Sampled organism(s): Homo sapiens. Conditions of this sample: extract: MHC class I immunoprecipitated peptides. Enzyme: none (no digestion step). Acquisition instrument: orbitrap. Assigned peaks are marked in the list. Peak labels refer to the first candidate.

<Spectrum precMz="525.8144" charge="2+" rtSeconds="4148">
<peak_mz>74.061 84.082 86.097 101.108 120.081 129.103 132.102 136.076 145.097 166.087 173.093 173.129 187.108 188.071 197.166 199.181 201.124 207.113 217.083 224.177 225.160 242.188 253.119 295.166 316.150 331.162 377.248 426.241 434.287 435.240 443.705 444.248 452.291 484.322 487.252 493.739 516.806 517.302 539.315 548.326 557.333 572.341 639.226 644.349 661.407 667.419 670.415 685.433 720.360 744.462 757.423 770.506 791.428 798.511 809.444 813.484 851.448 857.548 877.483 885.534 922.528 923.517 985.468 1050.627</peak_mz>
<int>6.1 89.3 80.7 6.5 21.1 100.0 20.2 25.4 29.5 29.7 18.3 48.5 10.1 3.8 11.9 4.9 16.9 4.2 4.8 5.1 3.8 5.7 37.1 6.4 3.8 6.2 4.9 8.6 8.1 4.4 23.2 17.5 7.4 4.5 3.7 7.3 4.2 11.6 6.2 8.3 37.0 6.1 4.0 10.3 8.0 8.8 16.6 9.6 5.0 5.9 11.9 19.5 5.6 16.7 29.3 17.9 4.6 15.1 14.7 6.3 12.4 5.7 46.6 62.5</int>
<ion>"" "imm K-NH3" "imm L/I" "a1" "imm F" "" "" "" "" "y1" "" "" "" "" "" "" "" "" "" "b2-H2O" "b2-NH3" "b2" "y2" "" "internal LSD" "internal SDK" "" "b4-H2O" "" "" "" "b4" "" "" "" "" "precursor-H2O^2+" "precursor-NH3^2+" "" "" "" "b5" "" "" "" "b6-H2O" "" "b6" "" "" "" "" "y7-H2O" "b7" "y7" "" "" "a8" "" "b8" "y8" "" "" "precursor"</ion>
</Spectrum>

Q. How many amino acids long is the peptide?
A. Residue count: 9.

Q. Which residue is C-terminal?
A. Phenylalanine (F)

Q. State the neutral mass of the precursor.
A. The value is 1049.614 Da, the product of (m/z − 1.00728) and 2.

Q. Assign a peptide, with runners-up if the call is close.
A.
#1 KLSDKLLSF, 99%

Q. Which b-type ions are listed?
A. b2, b4, b5, b6, b7 and b8.